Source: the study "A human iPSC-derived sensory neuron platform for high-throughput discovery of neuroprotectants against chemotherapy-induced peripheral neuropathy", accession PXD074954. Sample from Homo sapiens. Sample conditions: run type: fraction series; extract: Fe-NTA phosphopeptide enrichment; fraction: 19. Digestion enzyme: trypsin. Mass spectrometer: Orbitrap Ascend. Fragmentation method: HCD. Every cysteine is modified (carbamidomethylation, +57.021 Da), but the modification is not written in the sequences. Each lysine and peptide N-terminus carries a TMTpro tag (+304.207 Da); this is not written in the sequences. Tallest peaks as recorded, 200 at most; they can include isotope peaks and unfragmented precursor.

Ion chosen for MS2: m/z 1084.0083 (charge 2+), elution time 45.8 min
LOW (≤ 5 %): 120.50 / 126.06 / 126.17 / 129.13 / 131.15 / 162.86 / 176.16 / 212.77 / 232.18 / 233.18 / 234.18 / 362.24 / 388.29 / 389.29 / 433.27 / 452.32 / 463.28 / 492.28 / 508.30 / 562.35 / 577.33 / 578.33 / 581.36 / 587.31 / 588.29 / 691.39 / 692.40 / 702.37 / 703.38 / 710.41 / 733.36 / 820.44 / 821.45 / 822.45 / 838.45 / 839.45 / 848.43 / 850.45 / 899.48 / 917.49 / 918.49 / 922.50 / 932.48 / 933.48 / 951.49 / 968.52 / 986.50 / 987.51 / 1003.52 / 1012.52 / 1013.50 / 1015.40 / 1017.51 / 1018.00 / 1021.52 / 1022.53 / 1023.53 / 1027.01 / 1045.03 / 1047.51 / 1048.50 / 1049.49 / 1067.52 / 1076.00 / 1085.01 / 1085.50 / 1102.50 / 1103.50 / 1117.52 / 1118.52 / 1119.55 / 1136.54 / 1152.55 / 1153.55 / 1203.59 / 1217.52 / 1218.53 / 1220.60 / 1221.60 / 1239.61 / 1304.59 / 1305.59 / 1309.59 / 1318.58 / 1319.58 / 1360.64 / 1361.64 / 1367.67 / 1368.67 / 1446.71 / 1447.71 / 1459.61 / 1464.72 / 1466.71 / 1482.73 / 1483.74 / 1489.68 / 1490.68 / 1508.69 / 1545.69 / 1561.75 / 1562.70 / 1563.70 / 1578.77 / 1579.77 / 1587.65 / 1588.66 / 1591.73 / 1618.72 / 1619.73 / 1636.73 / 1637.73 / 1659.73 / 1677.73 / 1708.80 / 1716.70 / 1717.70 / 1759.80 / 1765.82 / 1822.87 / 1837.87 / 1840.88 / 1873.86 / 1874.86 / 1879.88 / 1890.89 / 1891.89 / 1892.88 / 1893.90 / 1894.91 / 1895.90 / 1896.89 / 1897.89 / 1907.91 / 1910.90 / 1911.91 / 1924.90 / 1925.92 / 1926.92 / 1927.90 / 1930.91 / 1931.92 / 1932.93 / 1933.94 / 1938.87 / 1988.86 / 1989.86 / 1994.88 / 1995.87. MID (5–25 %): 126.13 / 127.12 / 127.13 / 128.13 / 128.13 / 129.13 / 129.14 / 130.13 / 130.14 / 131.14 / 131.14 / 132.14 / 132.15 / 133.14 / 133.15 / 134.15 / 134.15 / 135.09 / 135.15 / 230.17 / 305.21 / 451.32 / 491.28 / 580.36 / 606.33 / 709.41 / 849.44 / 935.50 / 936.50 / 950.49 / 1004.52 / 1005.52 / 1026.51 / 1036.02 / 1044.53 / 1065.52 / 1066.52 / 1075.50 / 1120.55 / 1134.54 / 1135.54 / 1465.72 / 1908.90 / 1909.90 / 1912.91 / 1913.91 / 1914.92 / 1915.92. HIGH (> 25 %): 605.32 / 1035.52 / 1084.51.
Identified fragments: 126.13 reporter, 127.12 reporter, 127.13 reporter, 128.13 reporter, 128.13 reporter, 129.13 reporter, 129.13 reporter, 129.14 reporter, 130.13 reporter, 130.14 reporter, 131.14 reporter, 131.14 reporter, 131.15 reporter, 132.14 reporter, 132.15 reporter, 133.14 reporter, 133.15 reporter, 134.15 reporter, 134.15 reporter, 135.15 reporter, 305.21 intact tag, 362.24 b1, 451.32 y1, 452.32 y1 13C, 463.28 a2, 491.28 b2, 492.28 b2 13C, 562.35 y2-H2O, 577.33 a3, 578.33 a3 13C, 580.36 y2, 581.36 y2 13C, 587.31 b3-H2O, 588.29 b3-NH3, 605.32 b3, 606.33 b3 13C, 691.39 y3-H2O, 692.40 y3-H2O 13C, 702.37 b4, 703.38 b4 13C, 709.41 y3, 710.41 y3 13C, 820.44 y4-H2O, 821.45 a5, 822.45 a5 13C, 838.45 y4, 839.45 y4 13C, 849.44 b5, 850.45 b5 13C, 917.49 y5-H2O, 918.49 y5-H2O 13C, 922.50 a6, 932.48 b6-H2O, 933.48 b6-H2O 13C, 935.50 y5, 936.50 y5 13C, 950.49 b6, 951.49 b6 13C, 1004.52 y6-H3PO4, 1005.52 y6-H3PO4 13C, 1047.51 b7-H2O, 1065.52 b7, 1066.52 b7 13C, 1067.52 b7 13C2, 1075.50 parent-NH3++, 1076.00 parent-NH3++ 13C, 1102.50 y6, 1103.50 y6 13C, 1119.55 y7-H3PO4, 1120.55 y7-H3PO4 13C, 1134.54 b8-H3PO4, 1135.54 b8-H3PO4 13C, 1136.54 b8-H3PO4 13C2, 1217.52 y7, 1218.53 y7 13C, 1220.60 y8-H3PO4, 1318.58 y8, 1319.58 y8 13C, 1360.64 b10-H3PO4, 1367.67 y9-H3PO4, 1464.72 y10-H3PO4, 1489.68 b11-H3PO4, 1562.70 y10, 1578.77 y11-H3PO4, 1587.65 b11, 1618.72 b12-H3PO4, 1716.70 b12, 1717.70 b12 13C
Peptide: GENPFTDS(ph)PEEEK
Assignment confidence: very strong
Alternatives: none
Modifications: phosphorylation on S8
Calculated mass: 2166.0015 Da
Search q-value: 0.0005
Protein match: A-kinase anchor protein 8-like (AKAP8L, Q9ULX6)
Position in protein: 545-557
Precursor neutral mass: 2166.002 Da
Order taken from the database: none